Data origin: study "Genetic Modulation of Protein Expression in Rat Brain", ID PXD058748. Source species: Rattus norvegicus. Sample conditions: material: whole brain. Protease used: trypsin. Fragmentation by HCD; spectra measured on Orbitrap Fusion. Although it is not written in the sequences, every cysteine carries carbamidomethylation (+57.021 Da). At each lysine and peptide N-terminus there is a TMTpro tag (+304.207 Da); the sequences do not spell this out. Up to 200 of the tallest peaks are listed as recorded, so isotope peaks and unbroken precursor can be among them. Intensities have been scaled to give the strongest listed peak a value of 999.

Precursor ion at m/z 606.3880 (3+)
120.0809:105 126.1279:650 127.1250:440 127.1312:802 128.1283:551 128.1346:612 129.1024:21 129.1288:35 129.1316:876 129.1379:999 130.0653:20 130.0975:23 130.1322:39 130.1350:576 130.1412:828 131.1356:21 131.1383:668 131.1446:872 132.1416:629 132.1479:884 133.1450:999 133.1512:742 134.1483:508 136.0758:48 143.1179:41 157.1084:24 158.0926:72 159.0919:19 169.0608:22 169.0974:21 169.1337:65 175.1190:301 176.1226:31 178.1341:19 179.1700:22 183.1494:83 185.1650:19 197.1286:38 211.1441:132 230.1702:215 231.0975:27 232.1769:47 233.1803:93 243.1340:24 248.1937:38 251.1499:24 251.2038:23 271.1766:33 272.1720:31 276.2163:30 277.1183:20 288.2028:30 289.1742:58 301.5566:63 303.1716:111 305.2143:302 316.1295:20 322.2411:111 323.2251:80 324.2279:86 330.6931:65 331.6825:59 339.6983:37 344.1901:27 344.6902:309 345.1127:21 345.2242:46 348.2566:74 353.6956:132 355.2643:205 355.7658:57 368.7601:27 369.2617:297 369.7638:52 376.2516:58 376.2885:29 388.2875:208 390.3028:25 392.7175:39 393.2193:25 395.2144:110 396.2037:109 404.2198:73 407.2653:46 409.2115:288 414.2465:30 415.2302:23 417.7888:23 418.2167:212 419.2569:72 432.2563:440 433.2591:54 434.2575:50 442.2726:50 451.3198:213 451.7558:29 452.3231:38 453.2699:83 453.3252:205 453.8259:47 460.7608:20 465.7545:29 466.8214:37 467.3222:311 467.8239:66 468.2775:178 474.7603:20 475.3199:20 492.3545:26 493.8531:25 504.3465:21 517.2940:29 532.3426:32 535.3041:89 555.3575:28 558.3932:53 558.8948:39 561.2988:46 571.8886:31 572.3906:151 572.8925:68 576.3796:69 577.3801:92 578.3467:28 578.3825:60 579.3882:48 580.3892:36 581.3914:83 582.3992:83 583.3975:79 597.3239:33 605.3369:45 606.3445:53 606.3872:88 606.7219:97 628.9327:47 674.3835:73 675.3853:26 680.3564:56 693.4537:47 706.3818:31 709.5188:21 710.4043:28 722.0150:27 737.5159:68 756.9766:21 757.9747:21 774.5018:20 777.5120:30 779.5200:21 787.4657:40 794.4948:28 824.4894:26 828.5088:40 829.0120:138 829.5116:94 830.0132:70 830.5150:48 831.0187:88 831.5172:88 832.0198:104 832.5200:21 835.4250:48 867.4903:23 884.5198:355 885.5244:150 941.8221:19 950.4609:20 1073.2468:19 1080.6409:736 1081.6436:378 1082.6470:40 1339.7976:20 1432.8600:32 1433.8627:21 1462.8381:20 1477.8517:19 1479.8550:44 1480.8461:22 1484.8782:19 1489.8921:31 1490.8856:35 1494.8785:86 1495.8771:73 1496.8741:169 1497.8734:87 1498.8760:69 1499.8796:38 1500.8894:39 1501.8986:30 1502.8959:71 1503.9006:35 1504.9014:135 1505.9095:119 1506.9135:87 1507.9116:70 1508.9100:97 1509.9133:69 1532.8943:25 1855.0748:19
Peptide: KPVPLIESGIR
Confidence: 0.99
Molecular formula: C71[13C]14H147N17[15N]4O21; Calculated mass: 1816.1431 Da; Matched intensity: 66%; Bonds covered: 10 of 10; Precursor neutral mass: 1816.142 Da; Order not fixed by the main ion series: none
Peak labels: 175.1190: y1 | 288.2028: y2 | 345.2242: y3 | 432.2563: y4 | 561.2988: y5 | 674.3835: y6 | 787.4657: y7 | 884.5198: y8 | 1080.6409: y10 | 737.5159: b1 | 369.2617: b1²⁺ | 417.7888: b2²⁺ | 467.3222: b3²⁺ | 572.3906: b5²⁺ | 628.9327: b6²⁺ | 693.4537: b7²⁺ | 157.1084: y1-H2O | 158.0926: y1-NH3 | 271.1766: y2-NH3 | 414.2465: y4-H2O | 415.2302: y4-NH3 | 867.4903: y8-NH3 | 709.5188: a1 | 606.3872: precursor³⁺ | 324.2279: internal PLI | 407.2653: internal PVPL | 453.2699: internal PLIE | 597.3239: internal PLIESG | 305.2143: whole tag | 126.1279: tag reporter | 127.1250: tag reporter | 127.1312: tag reporter | 128.1283: tag reporter | 128.1346: tag reporter | 129.1288: tag reporter | 129.1316: tag reporter | 129.1379: tag reporter | 130.1322: tag reporter | 130.1350: tag reporter | 130.1412: tag reporter | 131.1356: tag reporter | 131.1383: tag reporter | 131.1446: tag reporter | 132.1416: tag reporter | 132.1479: tag reporter | 133.1450: tag reporter | 133.1512: tag reporter | 134.1483: tag reporter | 176.1226: y1+i | 369.7638: b1²⁺+i | 433.2591: y4+i | 467.8239: b3²⁺+i | 572.8925: b5²⁺+i | 606.7219: precursor³⁺+i | 675.3853: y6+i | 885.5244: y8+i | 1081.6436: y10+i | 1082.6470: y10+2i